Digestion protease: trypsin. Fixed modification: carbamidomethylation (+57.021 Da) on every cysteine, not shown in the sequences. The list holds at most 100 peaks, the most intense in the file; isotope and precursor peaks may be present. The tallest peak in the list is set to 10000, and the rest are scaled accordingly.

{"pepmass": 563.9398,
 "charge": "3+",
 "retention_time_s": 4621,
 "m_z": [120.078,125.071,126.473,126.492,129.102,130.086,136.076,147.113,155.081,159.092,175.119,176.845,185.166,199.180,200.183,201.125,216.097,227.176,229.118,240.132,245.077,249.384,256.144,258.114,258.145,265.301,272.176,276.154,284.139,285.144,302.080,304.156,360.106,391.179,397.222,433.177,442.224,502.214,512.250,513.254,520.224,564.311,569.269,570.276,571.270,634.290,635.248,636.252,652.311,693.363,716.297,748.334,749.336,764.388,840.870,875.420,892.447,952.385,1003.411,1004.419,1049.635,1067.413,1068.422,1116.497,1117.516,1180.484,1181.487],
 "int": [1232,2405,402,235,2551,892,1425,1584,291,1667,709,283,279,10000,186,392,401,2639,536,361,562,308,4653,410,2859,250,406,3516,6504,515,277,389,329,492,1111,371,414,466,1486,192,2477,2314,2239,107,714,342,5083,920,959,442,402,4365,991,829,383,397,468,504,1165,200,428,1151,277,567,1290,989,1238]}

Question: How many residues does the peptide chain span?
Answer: 14 amino acid residues.

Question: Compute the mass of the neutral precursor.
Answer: Taking the proton mass 1.00728 off the m/z and then multiplying by 3 gives 1688.798 Da.

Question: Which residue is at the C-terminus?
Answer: Lysine (K).

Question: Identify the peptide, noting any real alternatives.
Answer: LLPWLDGM[Oxidation]LDEDEK, probability 0.99

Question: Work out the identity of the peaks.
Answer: 129.102 is y1-H2O, 130.086 is y1-NH3, 147.113 is y1, 159.092 is imm W, 199.180 is a2, 200.183 is a2 isotope, 227.176 is b2, 229.118 is internal LD, 245.077 is internal DE, 256.144 is internal PW-CO, 258.145 is y2-H2O, 276.154 is y2, 284.139 is internal PW, 285.144 is internal PW isotope, 391.179 is y3, 397.222 is internal LPW, 433.177 is internal LDGM[Oxidation], 502.214 is y4-H2O, 512.250 is internal PWLD, 513.254 is internal PWLD isotope, 520.224 is y4, 569.269 is internal PWLDG, 570.276 is internal PWLDG isotope, 635.248 is y5, 636.252 is y5 isotope, 748.334 is y6, 749.336 is y6 isotope, 952.385 is y8, 1003.411 is y9-CH4SO, 1004.419 is y9-CH4SO isotope, 1067.413 is y9, 1068.422 is y9 isotope, 1116.497 is y10-CH4SO, 1180.484 is y10, 1181.487 is y10 isotope

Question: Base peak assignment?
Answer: The peak at m/z 199.180 is the ion a2, which here means the first 2 residues (LL), charge 1+, minus CO.

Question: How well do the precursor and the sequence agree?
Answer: With a calculated m/z of 563.9395, the error comes to +0.5 ppm.

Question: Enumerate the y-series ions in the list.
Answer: y1, y2, y3, y4, y5, y6, y8, y9 and y10.